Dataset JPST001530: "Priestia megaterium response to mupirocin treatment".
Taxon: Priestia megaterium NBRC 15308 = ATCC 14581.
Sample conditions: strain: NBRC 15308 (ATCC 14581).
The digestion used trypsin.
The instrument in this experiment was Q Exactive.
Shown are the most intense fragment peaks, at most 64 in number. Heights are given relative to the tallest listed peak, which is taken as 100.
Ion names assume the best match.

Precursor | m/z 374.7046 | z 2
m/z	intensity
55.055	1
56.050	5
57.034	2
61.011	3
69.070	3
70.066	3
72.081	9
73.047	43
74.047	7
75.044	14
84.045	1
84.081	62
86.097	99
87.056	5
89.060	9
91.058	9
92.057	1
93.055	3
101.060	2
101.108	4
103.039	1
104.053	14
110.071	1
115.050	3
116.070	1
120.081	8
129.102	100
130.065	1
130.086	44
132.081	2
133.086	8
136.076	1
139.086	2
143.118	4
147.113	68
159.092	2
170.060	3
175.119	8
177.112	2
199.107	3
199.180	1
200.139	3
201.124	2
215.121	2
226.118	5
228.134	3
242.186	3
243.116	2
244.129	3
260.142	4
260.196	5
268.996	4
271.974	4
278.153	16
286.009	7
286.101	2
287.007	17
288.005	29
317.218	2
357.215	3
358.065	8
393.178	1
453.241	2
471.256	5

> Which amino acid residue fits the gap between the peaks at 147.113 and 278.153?
They sit 131.040 apart, and that matches methionine (M) (residue mass 131.040).

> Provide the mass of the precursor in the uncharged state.
747.395 Da = 2 × (m/z − 1.00728).

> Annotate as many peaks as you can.
147.113 (y1 +K) | 278.153 (y2 +M) | 393.178 (y3 +D) | 200.139 (b2 +KA) | 471.256 (b5 +GVD) | 129.102 (y1-18) | 130.086 (y1-17) | 260.142 (y2-18) | 453.241 (b5-18) | 101.108 (a1) | 228.134 (internal AGV) | 72.081 (V immonium) | 84.081 (K-17 immonium) | 104.053 (M immonium)

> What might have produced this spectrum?
KAGVDMK
Match probability: 0.90
Other possibilities: none close

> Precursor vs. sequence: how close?
Calc. m/z 374.7047, error -0.4 ppm.